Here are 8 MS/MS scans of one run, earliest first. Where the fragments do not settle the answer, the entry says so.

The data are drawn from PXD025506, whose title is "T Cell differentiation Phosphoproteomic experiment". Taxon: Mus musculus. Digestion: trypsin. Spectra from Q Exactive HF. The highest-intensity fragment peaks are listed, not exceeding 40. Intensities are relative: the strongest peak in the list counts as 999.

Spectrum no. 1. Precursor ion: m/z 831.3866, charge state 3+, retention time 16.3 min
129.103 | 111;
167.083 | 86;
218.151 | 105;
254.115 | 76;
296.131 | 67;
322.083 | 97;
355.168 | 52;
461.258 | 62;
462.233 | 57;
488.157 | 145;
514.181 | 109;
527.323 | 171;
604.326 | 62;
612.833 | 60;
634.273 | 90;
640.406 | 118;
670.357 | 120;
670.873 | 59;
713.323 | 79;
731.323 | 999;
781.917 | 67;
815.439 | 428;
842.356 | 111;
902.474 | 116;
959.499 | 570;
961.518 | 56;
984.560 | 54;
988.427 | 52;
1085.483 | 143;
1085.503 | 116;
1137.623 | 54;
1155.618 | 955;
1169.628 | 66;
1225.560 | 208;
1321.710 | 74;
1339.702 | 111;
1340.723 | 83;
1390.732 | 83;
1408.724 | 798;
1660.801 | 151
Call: KEGVILTNENAAS[Phospho]PEQPGDEDAK [fairly confident]
Modified residues: phosphorylation on S13; Source protein: RNA cytosine C(5)-methyltransferase NSUN2 (Nsun2, Q1HFZ0); Location: 711-733; Organism: Mus musculus
Fragment matches: y7+ = 731.323, b5+ = 527.323, y10+ = 1085.483, b6+ = 640.406, y8-NH3+ = 842.356, y1-H2O+ = 129.103, internal-PGDED = 514.181, y2+ = 218.151, y6+ = 634.273, y7-H2O+ = 713.323, b11+ = 1169.628, y9+ = 988.427

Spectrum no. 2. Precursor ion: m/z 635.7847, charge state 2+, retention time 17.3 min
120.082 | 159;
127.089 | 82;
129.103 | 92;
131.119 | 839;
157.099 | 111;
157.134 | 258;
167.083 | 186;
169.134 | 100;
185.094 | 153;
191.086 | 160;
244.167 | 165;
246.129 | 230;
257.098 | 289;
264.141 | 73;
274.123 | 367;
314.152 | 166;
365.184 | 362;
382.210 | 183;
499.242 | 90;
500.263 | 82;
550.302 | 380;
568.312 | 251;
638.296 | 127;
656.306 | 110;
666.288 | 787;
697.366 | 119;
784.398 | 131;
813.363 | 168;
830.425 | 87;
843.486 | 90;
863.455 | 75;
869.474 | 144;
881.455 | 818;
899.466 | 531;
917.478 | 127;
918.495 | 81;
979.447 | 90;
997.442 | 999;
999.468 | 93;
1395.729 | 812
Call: LC[Carbamidomethyl]PSFPASS[Phospho]PK [leaning] or LC[Carbamidomethyl]PSFPAS[Phospho]SPK [doubtful]
Positional isomers that this scan does not fully resolve.
Source protein: Insulin receptor substrate 2 (Irs2, P81122); Location: 608-618; Organism: Mus musculus
Fragment matches (first sequence): y9+ = 997.442, y6+ = 666.288, y9-H3PO4+ = 899.466, b2+ = 274.123, y6-H3PO4+ = 568.312, a2+ = 246.129, y7+ = 813.363, y2+ = 244.167, imm(F) = 120.082, y1-H2O+ = 129.103

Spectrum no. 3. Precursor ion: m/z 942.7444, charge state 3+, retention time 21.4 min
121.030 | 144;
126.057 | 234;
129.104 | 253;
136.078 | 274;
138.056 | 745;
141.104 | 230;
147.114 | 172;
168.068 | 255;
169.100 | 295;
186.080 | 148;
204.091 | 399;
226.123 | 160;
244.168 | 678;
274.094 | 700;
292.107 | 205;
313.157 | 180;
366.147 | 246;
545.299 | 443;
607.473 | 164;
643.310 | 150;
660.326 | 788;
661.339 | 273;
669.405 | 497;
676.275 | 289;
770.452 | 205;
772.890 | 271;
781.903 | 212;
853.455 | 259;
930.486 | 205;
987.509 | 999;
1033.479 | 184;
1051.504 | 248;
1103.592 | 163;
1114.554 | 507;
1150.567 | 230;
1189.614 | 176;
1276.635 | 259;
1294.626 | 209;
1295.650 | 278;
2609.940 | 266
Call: TASIS[Phospho]SS[Phospho]PSEGTPAVGSYGC[Carbamidomethyl]TPQSLPK [doubtful] or TASISSS[Phospho]PSEGT[Phospho]PAVGSYGC[Carbamidomethyl]TPQSLPK [doubtful] or TASIS[Phospho]SSPSEGT[Phospho]PAVGSYGC[Carbamidomethyl]TPQSLPK [doubtful] or TAS[Phospho]ISSS[Phospho]PSEGTPAVGSYGC[Carbamidomethyl]TPQSLPK [doubtful]
Positional isomers that this scan does not fully resolve.
Fragment matches (first sequence): y9+ = 987.509, y2+ = 244.168, y6+ = 669.405, imm(Y) = 136.078, y15-NH3++ = 772.890, y12-H2O+ = 1276.635, y1-H2O+ = 129.104, y21-H3PO4++ = 1051.504, y10+ = 1150.567, y12+ = 1294.626, y7+ = 770.452, y8+ = 930.486, internal-PQS = 313.157, y1+ = 147.114

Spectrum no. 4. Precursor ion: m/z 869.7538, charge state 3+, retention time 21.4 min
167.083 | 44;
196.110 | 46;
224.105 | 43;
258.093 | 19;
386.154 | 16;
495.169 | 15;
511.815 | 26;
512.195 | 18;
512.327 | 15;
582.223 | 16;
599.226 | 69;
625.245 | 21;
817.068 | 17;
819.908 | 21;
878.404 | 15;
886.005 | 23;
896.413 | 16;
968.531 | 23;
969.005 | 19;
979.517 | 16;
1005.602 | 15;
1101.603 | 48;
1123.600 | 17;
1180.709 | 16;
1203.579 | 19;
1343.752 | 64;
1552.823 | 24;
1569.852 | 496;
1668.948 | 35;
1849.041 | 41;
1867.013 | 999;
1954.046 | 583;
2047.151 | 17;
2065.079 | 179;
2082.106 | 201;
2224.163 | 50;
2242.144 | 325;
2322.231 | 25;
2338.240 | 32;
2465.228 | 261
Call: TSPC[Carbamidomethyl]QS[Phospho]PTVPEYSAPSLPIRPSR [doubtful] or TS[Phospho]PC[Carbamidomethyl]QSPTVPEYSAPSLPIRPSR [doubtful]
Positional isomers that this scan does not fully resolve.
Fragment matches (first sequence): y17+ = 1867.013, y14+ = 1569.852, y12+ = 1343.752, y9++ = 511.815, y14-NH3+ = 1552.823, y18-H3PO4++ = 968.531, internal-PC[Carbamidomethyl] = 258.093, y9-NH3+ = 1005.602

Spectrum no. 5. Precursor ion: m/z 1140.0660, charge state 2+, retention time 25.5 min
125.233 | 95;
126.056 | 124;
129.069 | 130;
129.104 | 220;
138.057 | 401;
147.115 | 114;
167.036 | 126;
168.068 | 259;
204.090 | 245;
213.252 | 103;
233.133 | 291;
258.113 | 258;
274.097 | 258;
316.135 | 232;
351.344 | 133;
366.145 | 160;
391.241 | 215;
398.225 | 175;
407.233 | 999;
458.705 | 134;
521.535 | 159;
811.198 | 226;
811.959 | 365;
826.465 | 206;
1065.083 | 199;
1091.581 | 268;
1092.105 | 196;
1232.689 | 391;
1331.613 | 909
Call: EQIMGPPITPVKDS[Phospho]LWPYK [tentative] or EQIMGPPIT[Phospho]PVKDSLWPYK [doubtful]
Positional isomers that this scan does not fully resolve.
Fragment matches (first sequence): y3+ = 407.233, y14-H3PO4++ = 811.959, b2+ = 258.113, y1+ = 147.115

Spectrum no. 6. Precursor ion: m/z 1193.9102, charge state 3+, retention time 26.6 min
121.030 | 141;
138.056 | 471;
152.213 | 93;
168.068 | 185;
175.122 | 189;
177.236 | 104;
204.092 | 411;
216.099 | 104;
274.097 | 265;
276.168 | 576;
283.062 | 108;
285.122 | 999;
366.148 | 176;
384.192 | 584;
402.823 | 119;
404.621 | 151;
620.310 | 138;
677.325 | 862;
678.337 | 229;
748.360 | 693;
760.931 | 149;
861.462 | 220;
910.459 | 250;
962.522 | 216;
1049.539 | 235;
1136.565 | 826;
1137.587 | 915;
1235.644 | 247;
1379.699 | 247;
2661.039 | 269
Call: SQS[Phospho]VPASTGLGWGPGLGTPLQEGSVSSTLAGTQDTR [tentative] or SQSVPASTGLGWGPGLGT[Phospho]PLQEGSVSSTLAGTQDTR [doubtful] or SQSVPAS[Phospho]TGLGWGPGLGTPLQEGSVSSTLAGTQDTR [doubtful] or SQSVPAST[Phospho]GLGWGPGLGTPLQEGSVSSTLAGTQDTR [doubtful]
Positional isomers that this scan does not fully resolve.
Source protein: Neurobeachin-like protein 2 (Nbeal2, Q6ZQA0); Location: 756-791; Organism: Mus musculus
Fragment matches (first sequence): b3-H3PO4+ = 285.122, y6+ = 677.325, y11+ = 1136.565, y7+ = 748.360, b4-H3PO4+ = 384.192, y2+ = 276.168, b10-H3PO4+ = 910.459, y12+ = 1235.644, y14+ = 1379.699, y10+ = 1049.539, y8+ = 861.462, y1+ = 175.122, y5+ = 620.310, b2+ = 216.099

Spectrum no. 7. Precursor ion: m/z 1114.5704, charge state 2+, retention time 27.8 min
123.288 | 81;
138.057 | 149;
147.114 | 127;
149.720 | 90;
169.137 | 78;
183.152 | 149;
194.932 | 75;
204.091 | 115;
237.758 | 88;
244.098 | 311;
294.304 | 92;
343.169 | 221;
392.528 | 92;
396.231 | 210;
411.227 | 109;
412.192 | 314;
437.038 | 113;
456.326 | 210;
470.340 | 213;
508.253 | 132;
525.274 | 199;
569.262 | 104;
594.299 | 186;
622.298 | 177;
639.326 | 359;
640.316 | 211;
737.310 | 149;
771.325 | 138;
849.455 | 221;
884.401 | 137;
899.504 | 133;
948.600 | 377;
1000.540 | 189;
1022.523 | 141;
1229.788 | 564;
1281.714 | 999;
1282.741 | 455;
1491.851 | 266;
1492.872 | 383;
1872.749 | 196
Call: NEVS[Phospho]LNPLPLATEEGNPLLK [fairly confident]
Modified residues: phosphorylation on S4; Source protein: Neutral amino acid transporter B(0) (Slc1a5, P51912); Location: 515-534; Organism: Mus musculus
Fragment matches: y12+ = 1281.714, b2+ = 244.098, y14+ = 1491.851, b8-H3PO4+ = 849.455, y4+ = 470.340, b5-H3PO4+ = 525.274, y9+ = 1000.540, y1+ = 147.114

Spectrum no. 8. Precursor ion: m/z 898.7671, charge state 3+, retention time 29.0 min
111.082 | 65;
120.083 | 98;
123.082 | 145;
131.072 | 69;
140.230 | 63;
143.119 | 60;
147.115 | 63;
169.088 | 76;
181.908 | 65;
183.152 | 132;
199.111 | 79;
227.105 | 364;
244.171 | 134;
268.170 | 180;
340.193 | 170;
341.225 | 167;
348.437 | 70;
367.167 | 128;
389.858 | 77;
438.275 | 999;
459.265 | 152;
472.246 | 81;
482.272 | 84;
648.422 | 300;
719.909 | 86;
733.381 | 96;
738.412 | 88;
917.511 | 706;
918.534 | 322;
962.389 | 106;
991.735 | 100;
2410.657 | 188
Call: GIPLPT[Phospho]GDTS[Phospho]PEPELLPGDPLPPPK [tentative] or GIPLPTGDT[Phospho]S[Phospho]PEPELLPGDPLPPPK [tentative] or GIPLPT[Phospho]GDT[Phospho]SPEPELLPGDPLPPPK [doubtful]
Positional isomers that this scan does not fully resolve.
Source protein: Eukaryotic translation initiation factor 3 subunit G (Eif3g, Q9Z1D1); Location: 33-57; Organism: Mus musculus
Fragment matches (first sequence): y4+ = 438.275, y9+ = 917.511, internal-PE = 227.105, y6+ = 648.422, b3+ = 268.170, internal-PEL = 340.193, y3+ = 341.225, y9++ = 459.265, y2+ = 244.171, internal-PGDP = 367.167, internal-PE-CO = 199.111, y1+ = 147.115, a2+ = 143.119